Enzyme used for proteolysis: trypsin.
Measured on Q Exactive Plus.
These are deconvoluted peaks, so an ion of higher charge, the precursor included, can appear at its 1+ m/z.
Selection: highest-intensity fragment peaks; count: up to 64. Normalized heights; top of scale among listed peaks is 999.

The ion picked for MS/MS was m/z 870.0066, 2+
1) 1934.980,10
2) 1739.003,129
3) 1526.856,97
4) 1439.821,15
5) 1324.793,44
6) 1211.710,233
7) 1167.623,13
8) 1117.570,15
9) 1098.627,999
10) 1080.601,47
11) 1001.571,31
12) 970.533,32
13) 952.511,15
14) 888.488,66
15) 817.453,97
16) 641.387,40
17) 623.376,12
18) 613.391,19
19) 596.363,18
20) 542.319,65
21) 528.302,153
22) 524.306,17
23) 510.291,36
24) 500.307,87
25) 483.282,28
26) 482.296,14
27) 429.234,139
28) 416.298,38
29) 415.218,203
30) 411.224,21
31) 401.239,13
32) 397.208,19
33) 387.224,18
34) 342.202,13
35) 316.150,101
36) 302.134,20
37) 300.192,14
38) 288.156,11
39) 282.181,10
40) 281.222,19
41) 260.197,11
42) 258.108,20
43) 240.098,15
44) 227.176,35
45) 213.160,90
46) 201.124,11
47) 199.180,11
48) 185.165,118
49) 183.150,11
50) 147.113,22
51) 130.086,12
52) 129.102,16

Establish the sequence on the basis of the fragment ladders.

Precursor at m/z 870.0066 and 2+, hence neutral mass 1737.999 Da.

From the C-terminus, the y series, with water plus one proton (19.018) as its origin:
y1 147.113: +128.095 = K
y2 260.197: +113.084 = L/I
y3 416.298: +156.101 = R
y ion 817.453: +401.155 = a gap of unknown composition
y ion 888.488: +71.035 = A
y ion 1001.571: +113.083 = L/I
y ion 1098.627: +97.056 = P
y ion 1211.710: +113.083 = L/I
y ion 1324.793: +113.083 = L/I
y ion 1439.821: +115.028 = D
y ion 1526.856: +87.035 = S
Interval from the last y ion to the full peptide (MH+): 212.15 = perhaps L/I + V (order unknown)

Stepping through the b ions from the N-terminus, beginning from a proton (1.007):
b2 213.160: +212.153 = perhaps L/I + V (order unknown)
b3 300.192: +87.032 = S
b4 415.218: +115.026 = D
b5 528.302: +113.084 = L/I
b6 641.387: +113.085 = L/I

So far the sequence reads {212.153}SDLLPLA{401.155}RLK, with masses in place of the unread parts. Read L as L or I.

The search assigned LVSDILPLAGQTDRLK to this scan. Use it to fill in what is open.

212.153 = LV (calculated 212.152)
401.155 = GQTD (calculated 401.155)
Total: 1737.999 Da calculated, 1737.999 Da from the precursor.

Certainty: confident
Peaks accounted for: y1-H2O (129.102) | y1-NH3 (130.086) | y1 (147.113) | a2 (185.165) | int. IL-CO (199.180) | b2 (213.160) | int. IL (227.176) | y2 (260.197) | b3-H2O (282.181) | b3 (300.192) | int. VSD (302.134) | int. SDI (316.150) | int. DIL (342.202) | a4 (387.224) | b4-H2O (397.208) | b4 (415.218) | y3 (416.298) | int. SDIL (429.234) | a5 (500.307) | b5-H2O (510.291) | b5 (528.302) | a6 (613.391) | b6-H2O (623.376) | b6 (641.387) | y7 (817.453) | y8 (888.488) | y9 (1001.571) | y10 (1098.627) | y11 (1211.710) | y12 (1324.793) | y13 (1439.821) | y14 (1526.856) | precursor (1739.003)